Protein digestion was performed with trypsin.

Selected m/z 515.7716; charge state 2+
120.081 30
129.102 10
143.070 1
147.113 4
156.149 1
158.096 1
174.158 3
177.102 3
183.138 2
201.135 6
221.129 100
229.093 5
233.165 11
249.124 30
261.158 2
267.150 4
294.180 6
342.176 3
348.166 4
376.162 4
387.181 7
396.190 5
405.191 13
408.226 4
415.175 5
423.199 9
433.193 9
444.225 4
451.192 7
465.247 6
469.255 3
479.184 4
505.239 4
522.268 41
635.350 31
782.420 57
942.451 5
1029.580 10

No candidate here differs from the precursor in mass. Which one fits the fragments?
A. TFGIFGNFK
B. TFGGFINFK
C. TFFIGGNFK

The answer is TFFIGGNFK, option C. Looking at matched b and y ions, we get 6 for A, 7 for B and 9 for C.

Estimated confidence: confident
Peaks accounted for: 120.081 [F immonium], 129.102 [y1-H2O], 147.113 [y1], 221.129 [a2], 229.093 [int. GGN], 233.165 [int. FI-CO], 249.124 [b2], 261.158 [int. FI], 294.180 [y2], 342.176 [int. IGGN], 376.162 [int. GGNF], 396.190 [b3], 408.226 [y3], 465.247 [y4], 505.239 [y5-NH3], 522.268 [y5], 635.350 [y6], 782.420 [y7]